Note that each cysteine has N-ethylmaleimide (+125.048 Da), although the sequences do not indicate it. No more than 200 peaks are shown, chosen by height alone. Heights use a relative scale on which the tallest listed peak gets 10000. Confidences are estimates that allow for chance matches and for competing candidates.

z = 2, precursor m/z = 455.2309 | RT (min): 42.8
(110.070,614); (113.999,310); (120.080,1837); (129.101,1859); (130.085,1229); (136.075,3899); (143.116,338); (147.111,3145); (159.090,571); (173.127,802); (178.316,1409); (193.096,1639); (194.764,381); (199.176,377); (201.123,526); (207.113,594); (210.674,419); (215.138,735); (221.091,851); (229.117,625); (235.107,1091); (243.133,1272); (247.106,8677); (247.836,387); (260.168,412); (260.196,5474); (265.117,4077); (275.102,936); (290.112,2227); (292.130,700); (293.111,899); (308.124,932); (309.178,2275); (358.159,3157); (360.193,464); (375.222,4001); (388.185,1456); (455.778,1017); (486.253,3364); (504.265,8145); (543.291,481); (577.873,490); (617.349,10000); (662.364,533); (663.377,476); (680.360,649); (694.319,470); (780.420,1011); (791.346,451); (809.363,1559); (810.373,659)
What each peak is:
  129.101 y1-H2O+
  130.085 y1-NH3+
  136.075 immonium Y
  147.111 y1+
  201.123 DL-CO internal
  215.138 LE-CO internal
  229.117 DL internal
  243.133 LE internal
  260.196 y2+
  265.117 a2+
  275.102 b2-H2O+
  293.111 b2+
  309.178 y5++
  358.159 LED internal
  375.222 y3+
  388.185 b3-H2O+
  486.253 y4-H2O+
  504.265 y4+
  617.349 y5+
Match: EYLEDLK
Assignment confidence: 0.99
Molecular formula: C41H64N8O15
Monoisotopic mass: 908.4491 Da
Mass error: -2.0 ppm
Explained intensity: 63%
Bonds covered: 5 of 6
Order not fixed by the main ion series: E1-Y2

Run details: Organisms in this study: Yarrowia lipolytica and Rhodotorula toruloides. The digesting enzyme was trypsin. Ion dissociation was performed by HCD.